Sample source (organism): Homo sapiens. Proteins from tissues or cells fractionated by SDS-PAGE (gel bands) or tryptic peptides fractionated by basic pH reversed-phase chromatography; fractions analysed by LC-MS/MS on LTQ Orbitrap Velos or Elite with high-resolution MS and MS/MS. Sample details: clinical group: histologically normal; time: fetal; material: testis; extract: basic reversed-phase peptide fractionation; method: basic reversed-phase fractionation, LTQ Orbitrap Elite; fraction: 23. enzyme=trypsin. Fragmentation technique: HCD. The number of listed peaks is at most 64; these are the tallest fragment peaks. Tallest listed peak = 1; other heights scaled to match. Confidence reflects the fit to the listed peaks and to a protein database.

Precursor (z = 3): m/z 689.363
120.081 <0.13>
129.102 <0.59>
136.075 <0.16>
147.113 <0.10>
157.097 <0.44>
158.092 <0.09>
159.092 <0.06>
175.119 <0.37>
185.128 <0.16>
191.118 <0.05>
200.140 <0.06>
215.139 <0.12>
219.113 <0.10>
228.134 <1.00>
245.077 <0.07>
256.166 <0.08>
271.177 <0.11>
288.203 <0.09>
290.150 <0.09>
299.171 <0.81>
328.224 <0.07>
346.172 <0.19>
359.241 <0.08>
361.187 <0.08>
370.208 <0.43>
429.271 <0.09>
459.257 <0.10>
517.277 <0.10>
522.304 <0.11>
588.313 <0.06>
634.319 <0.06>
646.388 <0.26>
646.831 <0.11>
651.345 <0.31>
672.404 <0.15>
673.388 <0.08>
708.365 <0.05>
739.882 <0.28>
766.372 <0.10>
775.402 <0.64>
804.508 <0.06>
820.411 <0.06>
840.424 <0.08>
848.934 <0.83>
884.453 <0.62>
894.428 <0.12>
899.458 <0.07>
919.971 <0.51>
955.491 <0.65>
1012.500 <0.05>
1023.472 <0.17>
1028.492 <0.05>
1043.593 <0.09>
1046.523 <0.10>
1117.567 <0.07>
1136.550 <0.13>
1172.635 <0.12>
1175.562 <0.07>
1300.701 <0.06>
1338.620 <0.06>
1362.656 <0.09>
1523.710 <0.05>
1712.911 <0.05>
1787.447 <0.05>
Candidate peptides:
- (+43.01)-LAAAFAVSRLEQDEYALR [99%]
Backbone bonds with an ion: 16 of 17; Organism: Homo sapiens; Measured neutral mass: 2065.067 Da; Order not fixed by the main ion series: V7-S8
Peak annotations: 228.13 (b2); 848.93 (y14^2+); 299.17 (b3); 955.49 (y17^2+); 775.40 (y13^2+); 884.45 (y15^2+); 129.10 (a1); 919.97 (y16^2+); 157.10 (b1); 370.21 (b4); 175.12 (y1); 651.35 (y5); 739.88 (y12^2+); 1023.47 (y8); 136.08 (immonium Y); 185.13 (internal AL); 120.08 (immonium F); 1136.55 (y9); 1172.64 (b11); 894.43 (y7); 522.30 (y4); 646.83 (y10^2+); 271.18 (a3); 219.11 (internal AF); 517.28 (b5); 766.37 (y6); 290.15 (internal AAF); 158.09 (y1-NH3); 288.20 (y2); 1043.59 (b10); 1362.66 (y11-NH3); 840.42 (y14-NH3^2+); 361.19 (internal AAAF); 359.24 (y3); 245.08 (internal DE); 1300.70 (b12); 200.14 (a2); 588.31 (b6); 634.32 (y5-NH3); 708.37 (b13^2+); 191.12 (internal AF-CO)